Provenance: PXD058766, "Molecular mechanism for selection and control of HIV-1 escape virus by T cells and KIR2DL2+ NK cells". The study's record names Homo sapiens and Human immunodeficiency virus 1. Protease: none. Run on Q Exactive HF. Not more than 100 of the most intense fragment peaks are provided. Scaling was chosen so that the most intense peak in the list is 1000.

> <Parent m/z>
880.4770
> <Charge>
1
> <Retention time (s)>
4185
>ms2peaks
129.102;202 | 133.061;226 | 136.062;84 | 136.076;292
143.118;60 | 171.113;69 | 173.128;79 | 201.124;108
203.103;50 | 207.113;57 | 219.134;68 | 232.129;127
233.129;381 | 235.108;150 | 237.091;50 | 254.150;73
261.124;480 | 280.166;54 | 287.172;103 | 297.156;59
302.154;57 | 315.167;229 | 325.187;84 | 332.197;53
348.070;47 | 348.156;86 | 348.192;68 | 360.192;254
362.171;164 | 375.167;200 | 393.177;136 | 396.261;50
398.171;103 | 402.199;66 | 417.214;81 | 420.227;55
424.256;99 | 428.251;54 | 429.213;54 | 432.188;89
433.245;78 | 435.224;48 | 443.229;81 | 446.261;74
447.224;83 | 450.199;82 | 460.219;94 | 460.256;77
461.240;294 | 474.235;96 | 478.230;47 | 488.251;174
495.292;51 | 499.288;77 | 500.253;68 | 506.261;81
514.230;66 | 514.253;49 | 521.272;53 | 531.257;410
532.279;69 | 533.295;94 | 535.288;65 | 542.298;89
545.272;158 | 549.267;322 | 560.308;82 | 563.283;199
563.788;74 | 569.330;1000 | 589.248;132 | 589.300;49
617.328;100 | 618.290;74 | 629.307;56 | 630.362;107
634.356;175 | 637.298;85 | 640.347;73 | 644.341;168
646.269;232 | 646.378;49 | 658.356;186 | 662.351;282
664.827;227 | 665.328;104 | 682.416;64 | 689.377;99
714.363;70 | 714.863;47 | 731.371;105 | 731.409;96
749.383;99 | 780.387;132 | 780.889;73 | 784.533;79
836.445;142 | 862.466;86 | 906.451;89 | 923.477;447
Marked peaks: 219.134 [y2], 446.261 [y5], 533.295 [y6], 646.378 [y7], 235.108 [b2], 348.192 [b3], 435.224 [b4], 506.261 [b5], 563.283 [b6], 662.351 [b7], 749.383 [b8], 201.124 [y2-H2O], 428.251 [y5-H2O], 417.214 [b4-H2O], 488.251 [b5-H2O], 545.272 [b6-H2O], 644.341 [b7-H2O], 731.371 [b8-H2O], 207.113 [a2], 535.288 [a6], 634.356 [a7], 862.466 [precursor-H2O], 136.076 [immonium Y]
First choice: YAISAGVSL
Reliability: very strong, 99%
Molecular formula: C40H65N9O13
Calculated mass: 879.4702 Da
Share of listed intensity explained: 21%
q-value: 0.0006
Neutral mass: 879.470 Da